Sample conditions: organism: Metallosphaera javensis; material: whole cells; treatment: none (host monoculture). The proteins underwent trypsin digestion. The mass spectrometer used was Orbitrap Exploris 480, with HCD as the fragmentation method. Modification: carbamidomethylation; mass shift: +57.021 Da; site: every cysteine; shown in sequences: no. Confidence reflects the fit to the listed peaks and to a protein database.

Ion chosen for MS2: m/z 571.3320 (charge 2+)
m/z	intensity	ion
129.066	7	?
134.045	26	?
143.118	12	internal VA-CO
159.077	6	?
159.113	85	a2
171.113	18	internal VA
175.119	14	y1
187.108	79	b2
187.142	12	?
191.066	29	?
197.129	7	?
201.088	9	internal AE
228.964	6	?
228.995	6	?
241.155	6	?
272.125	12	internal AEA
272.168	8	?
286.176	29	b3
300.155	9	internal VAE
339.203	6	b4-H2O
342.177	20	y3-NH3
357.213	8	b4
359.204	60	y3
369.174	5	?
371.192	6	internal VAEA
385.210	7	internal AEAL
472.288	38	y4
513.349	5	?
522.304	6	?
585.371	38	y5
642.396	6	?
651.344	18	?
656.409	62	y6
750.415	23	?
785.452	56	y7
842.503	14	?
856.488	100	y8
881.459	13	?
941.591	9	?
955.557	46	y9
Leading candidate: SVVAEALIPSR (0.99)
Modified residues: none; Formula: C50H88N14O16; Calculated mass: 1140.6503 Da; Share of listed intensity explained: 77%; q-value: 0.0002; Neutral mass: 1140.649 Da